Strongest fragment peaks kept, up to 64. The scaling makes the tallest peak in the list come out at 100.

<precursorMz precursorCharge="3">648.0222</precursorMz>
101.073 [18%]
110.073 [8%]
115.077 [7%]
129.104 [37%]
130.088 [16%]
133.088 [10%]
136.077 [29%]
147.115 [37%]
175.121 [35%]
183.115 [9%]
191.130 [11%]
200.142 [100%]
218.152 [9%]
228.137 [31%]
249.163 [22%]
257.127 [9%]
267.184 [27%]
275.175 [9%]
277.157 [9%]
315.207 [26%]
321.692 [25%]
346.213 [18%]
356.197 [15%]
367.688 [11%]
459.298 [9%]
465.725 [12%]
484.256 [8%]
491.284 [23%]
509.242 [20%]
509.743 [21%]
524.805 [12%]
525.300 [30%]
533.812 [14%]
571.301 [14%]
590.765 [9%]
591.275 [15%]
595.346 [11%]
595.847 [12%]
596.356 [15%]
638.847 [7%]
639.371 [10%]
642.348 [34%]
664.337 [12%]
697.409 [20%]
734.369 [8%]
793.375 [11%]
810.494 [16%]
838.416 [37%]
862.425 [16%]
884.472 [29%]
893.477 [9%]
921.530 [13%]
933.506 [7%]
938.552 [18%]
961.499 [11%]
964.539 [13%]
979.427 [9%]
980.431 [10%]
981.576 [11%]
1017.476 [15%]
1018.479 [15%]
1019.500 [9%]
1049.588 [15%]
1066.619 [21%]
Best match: RVGGSNYQVPIEVRPDR
ID confidence: fairly confident
Modifications: none | Monoisotopic mass: 1941.0181 Da | Precursor mass error: +13.7 ppm | Explained intensity: 29% | Cleavages seen: 7 of 16 | Protein match: Small ribosomal subunit protein uS7 (rpsG, A0AB35G099) | Protein's organism: Leuconostoc gelidum | Residues whose order the peaks leave open: V2-N6, P10-E12, V13-D16
Ions assigned: 175.121 is y1 +R | 321.692 is y5^2 | 491.284 is y8^2 +PIE | 893.477 is y16^2 | 571.301 is b6 | 734.369 is b7 +Y | 367.688 is b7^2 | 862.425 is b8 +Q | 961.499 is b9 +V | 884.472 is b16^2 | 525.300 is y4-H2O | 964.539 is y8-NH3 | 595.847 is y10-H2O^2 | 933.506 is a9 | 642.348 is precursor-NH3^3 | 101.073 is immonium Q | 136.077 is immonium Y
Probably co-isolated: NIQQLTHIAQK [z=2] - 147.115 is y1 | 228.137 is b2 | 275.175 is y2 | 346.213 is y3 | 356.197 is b3 | 459.298 is y4 | 484.256 is b4 | 596.356 is y5 | 697.409 is y6 | 810.494 is y7 | 938.552 is y8 | 1066.619 is y9

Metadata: Conditions of this sample: material: bacterial cells; medium: meat simulation medium; time: exponential growth phase. The protease here was trypsin. Mass spectrometer: Q Exactive HF-X. Fragmentation method: HCD.